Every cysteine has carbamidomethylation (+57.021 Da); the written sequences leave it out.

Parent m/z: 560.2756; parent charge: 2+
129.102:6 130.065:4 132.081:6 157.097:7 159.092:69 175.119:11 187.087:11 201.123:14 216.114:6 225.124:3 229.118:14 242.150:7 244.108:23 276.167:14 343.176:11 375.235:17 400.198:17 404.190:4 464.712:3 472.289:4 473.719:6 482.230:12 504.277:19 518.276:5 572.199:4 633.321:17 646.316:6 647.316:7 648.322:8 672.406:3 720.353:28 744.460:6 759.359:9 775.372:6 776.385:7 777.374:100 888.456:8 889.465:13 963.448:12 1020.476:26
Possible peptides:
#1 VGWGSEEVTR - 99%
Modifications: none; Chemical formula: C48H74N14O17; Precursor error: +0.9 ppm; Matched intensity: 79%; Cleavages seen: 9 of 9; Measured neutral mass: 1118.537 Da
Assigned peaks:
129.102 6 a2
130.065 4 unassigned
132.081 6 unassigned
157.097 7 b2
159.092 69 imm W
175.119 11 y1
187.087 11 unassigned
201.123 14 int(VT)
216.114 6 int(GW-28)
225.124 3 unassigned
229.118 14 int(EV)
242.150 7 unassigned
244.108 23 int(GW)
276.167 14 y2
343.176 11 b3
375.235 17 y3
400.198 17 b4
404.190 4 unassigned
464.712 3 unassigned
472.289 4 unassigned
473.719 6 y8-17^2
482.230 12 y8^2
504.277 19 y4
518.276 5 unassigned
572.199 4 unassigned
633.321 17 y5
646.316 6 unassigned
647.316 7 unassigned
648.322 8 unassigned
672.406 3 unassigned
720.353 28 y6
744.460 6 unassigned
759.359 9 y7-18
775.372 6 unassigned
776.385 7 unassigned
777.374 100 y7
888.456 8 unassigned
889.465 13 unassigned
963.448 12 y8
1020.476 26 y9

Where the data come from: The sample under study is from Homo sapiens. Precursor fragmentation: HCD.